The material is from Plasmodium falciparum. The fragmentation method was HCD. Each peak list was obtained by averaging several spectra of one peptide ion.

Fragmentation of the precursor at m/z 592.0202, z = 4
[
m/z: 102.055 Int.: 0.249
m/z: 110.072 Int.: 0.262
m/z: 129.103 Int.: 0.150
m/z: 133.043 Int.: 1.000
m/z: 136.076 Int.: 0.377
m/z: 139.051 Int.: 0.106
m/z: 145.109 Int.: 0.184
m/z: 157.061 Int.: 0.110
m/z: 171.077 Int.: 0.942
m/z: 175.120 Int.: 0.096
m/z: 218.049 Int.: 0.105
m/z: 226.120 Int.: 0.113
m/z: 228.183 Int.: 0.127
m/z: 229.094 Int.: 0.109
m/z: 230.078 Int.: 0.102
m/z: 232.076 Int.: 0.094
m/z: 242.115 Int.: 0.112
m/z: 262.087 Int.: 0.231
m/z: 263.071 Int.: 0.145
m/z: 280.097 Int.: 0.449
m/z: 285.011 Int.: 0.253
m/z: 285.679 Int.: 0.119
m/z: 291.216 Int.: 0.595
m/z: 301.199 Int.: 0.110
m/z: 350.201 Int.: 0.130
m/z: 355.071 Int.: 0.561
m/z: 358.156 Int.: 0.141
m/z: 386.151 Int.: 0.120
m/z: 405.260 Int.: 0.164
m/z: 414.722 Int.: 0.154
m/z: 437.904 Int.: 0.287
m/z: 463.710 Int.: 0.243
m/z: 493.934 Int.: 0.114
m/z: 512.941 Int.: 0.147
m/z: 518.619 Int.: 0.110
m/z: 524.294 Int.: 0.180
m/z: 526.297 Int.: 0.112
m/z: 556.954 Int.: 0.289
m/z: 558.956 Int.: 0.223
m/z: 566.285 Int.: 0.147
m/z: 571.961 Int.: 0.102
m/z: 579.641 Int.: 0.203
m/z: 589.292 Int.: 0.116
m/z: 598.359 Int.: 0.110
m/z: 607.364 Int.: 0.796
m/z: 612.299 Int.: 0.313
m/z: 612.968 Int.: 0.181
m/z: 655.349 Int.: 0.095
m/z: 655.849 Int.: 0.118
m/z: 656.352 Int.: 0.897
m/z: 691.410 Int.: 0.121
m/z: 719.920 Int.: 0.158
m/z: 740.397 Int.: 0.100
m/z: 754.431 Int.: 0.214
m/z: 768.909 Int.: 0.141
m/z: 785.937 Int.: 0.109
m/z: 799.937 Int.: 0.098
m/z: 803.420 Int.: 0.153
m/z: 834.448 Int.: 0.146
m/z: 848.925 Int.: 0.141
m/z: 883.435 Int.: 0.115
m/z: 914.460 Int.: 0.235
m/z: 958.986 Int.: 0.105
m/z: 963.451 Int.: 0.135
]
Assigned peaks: 102.055 -> y1-H2O, 133.043 -> immonium C(cam), 145.109 -> intact tag, 226.120 -> int(PAG), 262.087 -> y2-H2O, 280.097 -> y2, 285.679 -> b4-H3PO4²⁺, 350.201 -> b5-H3PO4²⁺, 386.151 -> int(PAGC(cam)), 414.722 -> b6-H3PO4²⁺, 437.904 -> b8³⁺, 463.710 -> b6²⁺, 493.934 -> b10³⁺, 512.941 -> b11³⁺, 566.285 -> b12³⁺, 607.364 -> b8-H3PO4²⁺, 656.352 -> b8²⁺, 691.410 -> b10-H3PO4²⁺, 719.920 -> b11-H3PO4²⁺, 740.397 -> b10²⁺, 768.909 -> b11²⁺, 799.937 -> b12-H3PO4²⁺, 848.925 -> b12²⁺, 958.986 -> b15-H3PO4²⁺, 963.451 -> b14-H2O²⁺
Best match: (itraq4)-RLSS(ph)EEIK(itraq4)PAGC(cam)C(cam)SAAC(cam)T (0.60) or (itraq4)-RLS(ph)SEEIK(itraq4)PAGC(cam)C(cam)SAAC(cam)T (0.40)
The doubt is over which residue is modified.